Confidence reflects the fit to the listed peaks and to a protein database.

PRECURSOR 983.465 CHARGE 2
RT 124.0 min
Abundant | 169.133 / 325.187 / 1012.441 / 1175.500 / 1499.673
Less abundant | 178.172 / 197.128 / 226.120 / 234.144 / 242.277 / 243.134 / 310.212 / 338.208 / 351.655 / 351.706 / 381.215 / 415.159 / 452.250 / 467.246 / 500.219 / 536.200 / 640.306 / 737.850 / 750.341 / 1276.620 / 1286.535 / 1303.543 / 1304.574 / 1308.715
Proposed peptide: (pyro)-QLIEPVQYDEQGMAFSK
Chance of being right: 99%
Modified residues: cyclisation to pyroglutamate on the N-terminus; Calculated mass: 1964.9190 Da; Bond coverage: 9 of 16; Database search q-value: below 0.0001; Protein match: Small ribosomal subunit protein uS9m (MRPS9, P82933); Organism: Homo sapiens; Measured neutral mass: 1964.915 Da; Stretches of unproven order: Q1-I3, P5-V6, D9-Q11, G12-M13, S16-K17
Annotated peaks: 234.144 y2, 381.215 y3, 452.250 y4, 640.306 y6, 1012.441 y9, 1175.500 y10, 1303.543 y11, 1499.673 y13, 750.341 y13 2+, 338.208 b3, 467.246 b4, 1286.535 y11-NH3, 197.128 a2, 310.212 a3, 243.134 int IE, 325.187 int PVQ, 536.200 int QYDE

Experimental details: The sample analysed here came from Homo sapiens. The sample: material: retinal pigment epithelium, organelle-enriched fraction; clinical group: no AMD (Minnesota Grading System stage 1). Digestion protease: trypsin. Run on Orbitrap Fusion Lumos.